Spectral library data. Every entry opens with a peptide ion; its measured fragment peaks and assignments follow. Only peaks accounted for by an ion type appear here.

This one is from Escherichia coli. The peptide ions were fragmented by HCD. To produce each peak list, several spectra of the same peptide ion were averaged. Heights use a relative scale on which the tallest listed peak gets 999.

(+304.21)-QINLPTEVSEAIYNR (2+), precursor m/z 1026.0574
(1619.86, 244) [y14+i] (1618.86, 202) [y14] (1506.77, 222) [y13+i] (1505.77, 209) [y13] (1391.73, 105) [y12] (1278.64, 566) [y11] (1017.55, 77) [prec-NH3²⁺] (951.49, 97) [y8]
(852.43, 78) [y7] (773.48, 282) [b4] (745.49, 120) [a4] (660.40, 436) [b3] (636.35, 166) [y5] (546.36, 205) [b2] (518.36, 83) [a2] (433.27, 999) [b1]
(405.28, 128) [a1] (305.21, 155) [whole tag] (175.12, 232) [y1] (136.08, 95) [Y immonium]
Assignment confidence: 99%